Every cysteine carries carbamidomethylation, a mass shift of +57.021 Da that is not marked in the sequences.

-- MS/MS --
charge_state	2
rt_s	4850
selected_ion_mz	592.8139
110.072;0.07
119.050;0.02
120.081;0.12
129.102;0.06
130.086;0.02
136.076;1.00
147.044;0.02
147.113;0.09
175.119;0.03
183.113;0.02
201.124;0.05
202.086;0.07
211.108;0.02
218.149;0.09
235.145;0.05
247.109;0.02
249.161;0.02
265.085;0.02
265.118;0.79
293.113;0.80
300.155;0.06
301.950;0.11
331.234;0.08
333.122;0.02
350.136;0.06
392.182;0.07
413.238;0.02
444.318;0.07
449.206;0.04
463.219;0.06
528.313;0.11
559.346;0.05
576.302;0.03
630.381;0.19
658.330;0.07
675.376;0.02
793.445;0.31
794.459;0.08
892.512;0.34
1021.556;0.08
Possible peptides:
- YEVYADLLAK [confident, 99%]
PTMs: none; Theoretical neutral mass: 1183.6125 Da; Matched intensity: 83%; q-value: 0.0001; Observed mass: 1183.613 Da
Explained peaks: {"y1": 147.113, "y2": 218.149, "y3": 331.234, "y4": 444.318, "y5": 559.346, "y6": 630.381, "y7": 793.445, "y8": 892.512, "y9": 1021.556, "b2": 293.113, "b3": 392.182, "y1-H2O": 129.102, "y1-NH3": 130.086, "y2-NH3": 201.124, "a2": 265.118, "internal ADL": 300.155, "internal YAD": 350.136, "internal ADLL": 413.238, "internal VYAD": 449.206, "internal EVYA": 463.219, "imm Y": 136.076}

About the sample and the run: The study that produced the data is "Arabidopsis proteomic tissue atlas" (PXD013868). Organism: Arabidopsis thaliana. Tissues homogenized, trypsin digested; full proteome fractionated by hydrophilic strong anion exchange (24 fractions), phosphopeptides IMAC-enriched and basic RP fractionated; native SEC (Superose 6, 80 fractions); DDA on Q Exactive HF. Sample conditions: strain: Columbia-0; genotype: wild type. Digested with trypsin. MS/MS on Q Exactive HF, fragmentation by HCD.